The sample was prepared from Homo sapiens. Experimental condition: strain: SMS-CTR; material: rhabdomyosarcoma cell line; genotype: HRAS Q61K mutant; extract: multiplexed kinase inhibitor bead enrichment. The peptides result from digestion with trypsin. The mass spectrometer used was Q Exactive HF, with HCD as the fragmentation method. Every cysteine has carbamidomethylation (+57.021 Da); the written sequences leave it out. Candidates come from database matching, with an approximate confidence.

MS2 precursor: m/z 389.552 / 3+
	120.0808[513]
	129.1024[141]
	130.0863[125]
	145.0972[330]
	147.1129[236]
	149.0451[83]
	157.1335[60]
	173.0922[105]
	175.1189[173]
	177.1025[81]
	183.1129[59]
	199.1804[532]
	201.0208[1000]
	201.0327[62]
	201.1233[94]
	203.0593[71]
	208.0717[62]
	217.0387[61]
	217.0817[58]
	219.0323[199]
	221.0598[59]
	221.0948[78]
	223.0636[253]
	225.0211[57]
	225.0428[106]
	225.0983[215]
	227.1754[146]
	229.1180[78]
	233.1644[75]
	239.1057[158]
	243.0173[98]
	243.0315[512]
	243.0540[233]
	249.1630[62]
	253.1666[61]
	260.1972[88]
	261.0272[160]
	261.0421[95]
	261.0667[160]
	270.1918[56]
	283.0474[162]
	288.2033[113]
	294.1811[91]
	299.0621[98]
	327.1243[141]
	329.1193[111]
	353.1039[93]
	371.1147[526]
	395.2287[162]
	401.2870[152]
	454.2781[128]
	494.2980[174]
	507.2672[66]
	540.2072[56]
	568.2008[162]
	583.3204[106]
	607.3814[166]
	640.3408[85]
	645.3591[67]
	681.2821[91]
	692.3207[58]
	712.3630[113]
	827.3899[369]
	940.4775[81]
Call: ILLDEEGHIK
Confidence: almost certain
Alternatives: none
Molecular formula: C52H87N13O17; Calculated monoisotopic mass: 1165.6343 Da; Matched intensity: 20%; Bond coverage: 7 of 9; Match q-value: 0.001; Observed mass: 1165.634 Da; Cleavage: one end was not made by the enzyme
Matched peaks: {"129.1024": "y(1)-H2O", "130.0863": "y(1)-NH3", "147.1129": "y(1)", "199.1804": "a(2)", "227.1754": "b(2)", "260.1972": "y(2)", "454.2781": "y(4)", "583.3204": "y(5)", "712.3630": "y(6)", "827.3899": "y(7)", "940.4775": "y(8)"}